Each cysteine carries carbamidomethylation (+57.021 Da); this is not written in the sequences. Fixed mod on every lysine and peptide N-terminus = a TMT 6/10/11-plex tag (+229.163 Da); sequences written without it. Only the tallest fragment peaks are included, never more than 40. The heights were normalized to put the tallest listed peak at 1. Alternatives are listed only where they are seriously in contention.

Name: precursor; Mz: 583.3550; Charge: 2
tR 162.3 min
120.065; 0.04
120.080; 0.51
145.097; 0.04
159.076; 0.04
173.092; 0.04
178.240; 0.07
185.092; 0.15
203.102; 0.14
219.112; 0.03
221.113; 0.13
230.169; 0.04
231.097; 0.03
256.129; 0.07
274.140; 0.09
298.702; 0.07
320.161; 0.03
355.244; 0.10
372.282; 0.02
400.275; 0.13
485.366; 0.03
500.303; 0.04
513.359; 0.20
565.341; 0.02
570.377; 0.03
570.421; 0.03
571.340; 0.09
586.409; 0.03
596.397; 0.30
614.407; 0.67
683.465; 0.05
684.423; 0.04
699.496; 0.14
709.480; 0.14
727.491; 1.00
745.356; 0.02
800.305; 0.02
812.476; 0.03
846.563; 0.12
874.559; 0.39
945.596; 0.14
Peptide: GLLTLFATT
Confidence: 99%
Precursor error: -0.2 ppm; Matched intensity: 83%; Bonds covered: 7 of 8; Observed mass: 1164.695 Da
Fragment assignments:
120.065; 0.04 (y1)
120.080; 0.51 (immonium F)
145.097; 0.04 (AT-28 internal)
159.076; 0.04 (unknown)
173.092; 0.04 (AT internal)
178.240; 0.07 (unknown)
185.092; 0.15 (unknown)
203.102; 0.14 (y2-18)
219.112; 0.03 (FA internal)
221.113; 0.13 (y2)
230.169; 0.04 (tag ion)
231.097; 0.03 (unknown)
256.129; 0.07 (unknown)
274.140; 0.09 (y3-18)
298.702; 0.07 (unknown)
320.161; 0.03 (FAT internal)
355.244; 0.10 (unknown)
372.282; 0.02 (a2)
400.275; 0.13 (b2)
485.366; 0.03 (a3)
500.303; 0.04 (unknown)
513.359; 0.20 (b3)
565.341; 0.02 (unknown)
570.377; 0.03 (unknown)
570.421; 0.03 (unknown)
571.340; 0.09 (unknown)
586.409; 0.03 (a4)
596.397; 0.30 (b4-18)
614.407; 0.67 (b4)
683.465; 0.05 (unknown)
684.423; 0.04 (unknown)
699.496; 0.14 (a5)
709.480; 0.14 (b5-18)
727.491; 1.00 (b5)
745.356; 0.02 (unknown)
800.305; 0.02 (unknown)
812.476; 0.03 (unknown)
846.563; 0.12 (a6)
874.559; 0.39 (b6)
945.596; 0.14 (b7)

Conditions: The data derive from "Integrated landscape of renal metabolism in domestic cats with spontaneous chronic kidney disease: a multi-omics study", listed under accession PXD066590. Species sampled: Felis catus. Sample details: material: kidney medulla. Digestion protease: trypsin. Acquired on Orbitrap Fusion Lumos.